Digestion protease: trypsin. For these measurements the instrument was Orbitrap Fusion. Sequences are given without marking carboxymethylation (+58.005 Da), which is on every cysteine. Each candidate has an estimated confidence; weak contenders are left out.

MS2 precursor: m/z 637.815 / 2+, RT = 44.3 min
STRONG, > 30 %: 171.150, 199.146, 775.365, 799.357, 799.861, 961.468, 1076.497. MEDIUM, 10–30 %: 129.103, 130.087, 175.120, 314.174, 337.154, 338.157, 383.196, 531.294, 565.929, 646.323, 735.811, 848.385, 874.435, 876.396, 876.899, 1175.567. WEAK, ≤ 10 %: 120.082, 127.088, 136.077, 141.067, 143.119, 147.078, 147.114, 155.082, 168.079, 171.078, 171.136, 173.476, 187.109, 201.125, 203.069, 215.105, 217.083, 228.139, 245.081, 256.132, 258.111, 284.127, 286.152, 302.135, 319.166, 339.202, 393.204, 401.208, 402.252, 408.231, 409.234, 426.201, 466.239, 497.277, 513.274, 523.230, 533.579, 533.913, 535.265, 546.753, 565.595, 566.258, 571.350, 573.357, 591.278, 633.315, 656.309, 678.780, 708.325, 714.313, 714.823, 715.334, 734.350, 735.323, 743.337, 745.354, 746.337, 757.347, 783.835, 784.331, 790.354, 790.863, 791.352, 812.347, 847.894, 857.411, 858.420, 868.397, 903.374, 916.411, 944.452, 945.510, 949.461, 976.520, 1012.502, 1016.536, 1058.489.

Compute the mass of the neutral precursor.
It is 1273.615 Da, since (m/z − 1.00728) × 2 gives that value.

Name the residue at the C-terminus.
That is arginine (R).

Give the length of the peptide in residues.
It has 11 residues.

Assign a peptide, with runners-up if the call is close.
VVDSVEDEVQR (99%)

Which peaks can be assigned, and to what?
171.15: a2, 175.12: y1, 187.11: int SV, 199.15: b2, 203.07: int DS, 215.11: int VD, 217.08: int ED-CO, 228.14: int VQ, 245.08: int ED, 284.13: int VDS-H2O, 286.15: y2-NH3, 302.14: int VDS, 314.17: b3, 383.20: b4-H2O, 401.21: b4, 402.25: y3, 531.29: y4, 646.32: y5, 775.37: y6, 857.41: y7-NH3, 874.44: y7, 961.47: y8, 1058.49: y9-H2O, 1076.50: y9, 1175.57: y10

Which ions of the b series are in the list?
b2, b3 and b4.

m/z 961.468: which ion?
The signal at m/z 961.468 is annotated y8: the last 8 residues (SVEDEVQR), charge 1+.

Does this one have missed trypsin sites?
Missed sites: 0.

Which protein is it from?
Phenylalanine--tRNA ligase alpha subunit (FARSA, A0A8D1XVD5), residues 128 to 138.